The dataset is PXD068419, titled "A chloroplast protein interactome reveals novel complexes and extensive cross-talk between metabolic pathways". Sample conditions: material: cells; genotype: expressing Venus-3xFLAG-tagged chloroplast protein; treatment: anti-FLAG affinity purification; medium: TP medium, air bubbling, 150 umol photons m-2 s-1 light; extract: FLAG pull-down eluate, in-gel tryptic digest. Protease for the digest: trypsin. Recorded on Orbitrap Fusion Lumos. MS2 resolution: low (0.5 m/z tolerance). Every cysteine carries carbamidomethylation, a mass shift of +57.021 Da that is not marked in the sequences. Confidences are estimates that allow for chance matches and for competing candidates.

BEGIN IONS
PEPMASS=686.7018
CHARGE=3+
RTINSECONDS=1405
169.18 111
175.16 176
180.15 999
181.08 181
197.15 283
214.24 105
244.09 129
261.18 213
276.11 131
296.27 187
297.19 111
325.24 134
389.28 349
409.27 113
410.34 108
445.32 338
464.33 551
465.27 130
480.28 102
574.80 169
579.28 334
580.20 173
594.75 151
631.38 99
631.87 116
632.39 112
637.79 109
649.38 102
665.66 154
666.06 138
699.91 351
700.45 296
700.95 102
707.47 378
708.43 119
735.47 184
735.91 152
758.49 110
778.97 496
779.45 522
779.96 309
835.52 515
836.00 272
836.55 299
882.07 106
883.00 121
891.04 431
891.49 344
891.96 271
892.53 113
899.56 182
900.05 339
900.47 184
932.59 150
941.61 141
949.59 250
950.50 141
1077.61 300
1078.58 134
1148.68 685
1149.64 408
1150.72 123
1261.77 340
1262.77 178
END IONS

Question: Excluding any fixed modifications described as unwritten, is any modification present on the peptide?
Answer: Yes. To report: oxidation on M2.

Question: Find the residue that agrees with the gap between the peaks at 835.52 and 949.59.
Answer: The distance between the peaks is 114.07, which fits the residue mass of asparagine (N), 114.04.

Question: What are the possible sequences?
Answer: IM[Oxidation]QISAHLAQNKKDFAAR
Confidence: almost certain

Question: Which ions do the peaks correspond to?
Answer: 175.16 = y1, 261.18 = b2, 389.28 = b3, 464.33 = y4, 465.27 = y4 isotope, 574.80 = y10++, 579.28 = y5, 631.38 = y11++, 632.39 = a6, 649.38 = y17+++, 699.91 = y12++, 707.47 = y6, 708.43 = y6 isotope, 735.47 = y13++, 778.97 = y14++, 835.52 = y7, 899.56 = y16++, 932.59 = y8-NH3, 949.59 = y8, 950.50 = y8 isotope, 1077.61 = y9, 1078.58 = y9 isotope, 1148.68 = y10, 1149.64 = y10 isotope, 1261.77 = y11, 1262.77 = y11 isotope

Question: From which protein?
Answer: 30S ribosomal protein S15 (CHLRE_06g264300v5, A8HWZ8), residues 71 to 88.

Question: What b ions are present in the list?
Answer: b2 and b3.